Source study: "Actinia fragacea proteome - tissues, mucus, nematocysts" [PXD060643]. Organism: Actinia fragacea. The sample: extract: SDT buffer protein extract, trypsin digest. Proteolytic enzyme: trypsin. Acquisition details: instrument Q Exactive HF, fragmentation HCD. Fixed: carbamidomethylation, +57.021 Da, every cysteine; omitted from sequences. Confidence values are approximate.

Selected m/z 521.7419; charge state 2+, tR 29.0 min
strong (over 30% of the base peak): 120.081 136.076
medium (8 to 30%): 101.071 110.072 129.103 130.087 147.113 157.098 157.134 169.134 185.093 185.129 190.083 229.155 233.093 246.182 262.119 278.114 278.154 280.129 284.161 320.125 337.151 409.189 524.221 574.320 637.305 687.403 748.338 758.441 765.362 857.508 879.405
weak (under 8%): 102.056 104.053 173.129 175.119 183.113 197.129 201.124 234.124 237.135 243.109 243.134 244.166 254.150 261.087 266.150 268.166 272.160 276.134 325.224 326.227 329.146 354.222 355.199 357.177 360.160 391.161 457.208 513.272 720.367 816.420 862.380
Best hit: YNQLDMMK, 99%
Modified residues: none | Calculated mass: 1041.4623 Da | Mass error: +6.6 ppm | Explained intensity: 39% | Cleavages seen: 6 of 7 | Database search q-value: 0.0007 | Observed mass: 1041.469 Da | Residues the ladder does not order: D5-M6
Matched peaks:
imm. Q	101.07
imm. M	104.05
y1-H2O	129.10
y1-NH3	130.09
imm. Y	136.08
y1	147.11
b2-NH3	261.09
b2	278.11
y2	278.15
QLD internal	357.18
LDM internal	360.16
y4	524.22
y5	637.31
y6-NH3	748.34
y6	765.36
y7-NH3	862.38
y7	879.41